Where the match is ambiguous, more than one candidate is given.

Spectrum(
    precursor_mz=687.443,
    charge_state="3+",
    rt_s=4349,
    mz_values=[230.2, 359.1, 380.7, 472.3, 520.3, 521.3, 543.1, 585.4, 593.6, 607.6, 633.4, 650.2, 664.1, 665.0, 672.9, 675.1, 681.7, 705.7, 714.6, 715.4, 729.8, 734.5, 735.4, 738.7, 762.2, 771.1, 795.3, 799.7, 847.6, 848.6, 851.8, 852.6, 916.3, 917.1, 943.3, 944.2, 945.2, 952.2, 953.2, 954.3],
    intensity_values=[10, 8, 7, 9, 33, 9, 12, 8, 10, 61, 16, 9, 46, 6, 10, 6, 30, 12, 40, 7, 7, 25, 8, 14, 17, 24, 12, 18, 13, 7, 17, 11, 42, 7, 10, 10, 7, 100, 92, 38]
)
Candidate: (+229.16)-ELIQK(+229.16)E(+14.02)LTIGSK(+229.16) (fair)
Measured neutral mass: 2059.307 Da
Identified fragments: b1 359.1, b2 472.3, y3 520.3, y3 iso1 521.3, b3 585.4, b6²⁺ 607.6, y4 633.4, b7²⁺ 664.1, p-H2O³⁺ 681.7, b8-H2O²⁺ 705.7, b8²⁺ 714.6, y5 734.5, y5 iso1 735.4, y9²⁺ 738.7, b9-H2O²⁺ 762.2, b9²⁺ 771.1, y10²⁺ 795.3, b10²⁺ 799.7, y6 847.6, y6 iso1 848.6, y11²⁺ 851.8

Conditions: The material is from Homo sapiens. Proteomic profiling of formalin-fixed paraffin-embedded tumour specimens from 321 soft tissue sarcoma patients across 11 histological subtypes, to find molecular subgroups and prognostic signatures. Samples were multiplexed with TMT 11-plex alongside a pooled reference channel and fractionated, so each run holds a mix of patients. Sample conditions: material: formalin-fixed paraffin-embedded tumour tissue; clinical group: soft tissue sarcoma; mixed: 10 sarcoma patient samples plus pooled reference; fraction: high-pH fraction 04. Proteolysis was carried out with trypsin. Recorded with CID fragmentation (instrument: Orbitrap Fusion Lumos). Low-resolution MS/MS; allow 0.5 m/z on fragment masses.